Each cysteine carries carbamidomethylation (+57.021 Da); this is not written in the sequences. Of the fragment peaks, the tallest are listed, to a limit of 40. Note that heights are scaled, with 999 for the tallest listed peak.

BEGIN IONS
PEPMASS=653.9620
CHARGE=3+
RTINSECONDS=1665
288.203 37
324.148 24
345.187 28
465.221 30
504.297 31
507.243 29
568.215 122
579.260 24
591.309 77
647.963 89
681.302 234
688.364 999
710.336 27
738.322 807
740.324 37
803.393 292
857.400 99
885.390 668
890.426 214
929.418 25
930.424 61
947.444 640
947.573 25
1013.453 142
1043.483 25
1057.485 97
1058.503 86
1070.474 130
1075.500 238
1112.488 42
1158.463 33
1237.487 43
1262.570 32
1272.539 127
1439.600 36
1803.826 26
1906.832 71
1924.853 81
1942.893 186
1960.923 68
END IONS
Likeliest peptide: HWEDIGFQGSDPSTDLR - probable
Mods: none
Formula: C85H122N24O30
Calculated mass: 1958.8759 Da
Cleavages seen: 11 of 16
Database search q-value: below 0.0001
Stretches of unproven order: H1-W2, E3-D4, S13-D15, L16-R17
Annotated peaks: y2 = 288.203 | y5 = 591.309 | y6 = 688.364 | y7 = 803.393 | y8 = 890.426 | y9 = 947.444 | y10 = 1075.500 | b2 = 324.148 | b4 = 568.215 | b5 = 681.302 | b6 = 738.322 | b7 = 885.390 | b8 = 1013.453 | b9 = 1070.474 | b10(2+) = 579.260 | b11 = 1272.539 | y9-17 = 930.424 | y9-18(2+) = 465.221 | y10-18 = 1057.485 | y12-17 = 1262.570 | b13-17 = 1439.600 | a7 = 857.400 | parent-18(3+) = 647.963

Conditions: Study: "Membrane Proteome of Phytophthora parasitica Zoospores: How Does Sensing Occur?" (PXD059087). Origin (species): Phytophthora nicotianae. Sample details: material: zoospore flagella membrane fraction; time: zoospore stage; medium: V8 liquid medium, then 2% water agar for 7 days, zoospores released in water; extract: membrane-enriched (Mem-PER), SDS-PAGE gel band in-gel tryptic digest. Proteolysis: trypsin. MS/MS acquired on timsTOF Pro.